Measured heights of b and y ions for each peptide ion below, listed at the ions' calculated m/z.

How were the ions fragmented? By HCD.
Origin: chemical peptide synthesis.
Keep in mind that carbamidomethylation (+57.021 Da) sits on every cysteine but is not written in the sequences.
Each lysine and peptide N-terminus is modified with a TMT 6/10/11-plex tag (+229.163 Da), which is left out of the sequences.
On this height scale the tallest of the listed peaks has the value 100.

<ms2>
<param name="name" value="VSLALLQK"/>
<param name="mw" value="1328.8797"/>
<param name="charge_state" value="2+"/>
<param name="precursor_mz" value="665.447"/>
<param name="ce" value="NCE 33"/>
<MZ>329.239 376.276 416.271 504.334 529.355 600.392 617.418 713.476 730.502 801.540 826.560 954.619 1001.656</MZ>
<h>94 100 62 66 66 75 68 55 59 71 36 28 63</h>
<annotation>"b1" "y1" "b2" "y2" "b3" "b4" "y3" "b5" "y4" "y5" "b6" "b7" "y7"</annotation>
</ms2>

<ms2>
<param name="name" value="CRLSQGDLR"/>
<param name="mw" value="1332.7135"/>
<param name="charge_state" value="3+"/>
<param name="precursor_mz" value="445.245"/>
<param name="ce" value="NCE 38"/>
<MZ>175.119 273.655 288.203 330.197 373.713 390.201 403.230 437.742 460.251 466.253 472.767 523.766 580.308 588.310 675.342 788.426</MZ>
<h>31 7 100 1 2 4 2 3 5 6 1 96 2 6 6 2</h>
<annotation>"y1" "b2 2+" "y2" "b3 2+" "b4 2+" "b1" "y3" "b5 2+" "y4" "b6 2+" "y8 2+" "b7 2+" "b8 2+" "y5" "y6" "y7"</annotation>
</ms2>

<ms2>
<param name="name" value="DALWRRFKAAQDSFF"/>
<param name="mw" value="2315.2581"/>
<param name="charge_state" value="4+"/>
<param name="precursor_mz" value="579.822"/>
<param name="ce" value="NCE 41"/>
<MZ>166.086 313.155 343.205 345.197 416.234 436.253 529.318 558.672 601.358 634.351 639.700 658.030 668.711 715.398 717.734 894.481 951.023</MZ>
<h>61 14 4 34 15 5 32 8 10 100 52 13 16 8 4 3 5</h>
<annotation>"y1" "y2" "b6 3+" "b1" "b2" "b5 2+" "b3" "b10 3+" "b11 3+" "y13 3+" "b12 3+" "y14 3+" "b13 3+" "b4" "b14 3+" "y12 2+" "y13 2+"</annotation>
</ms2>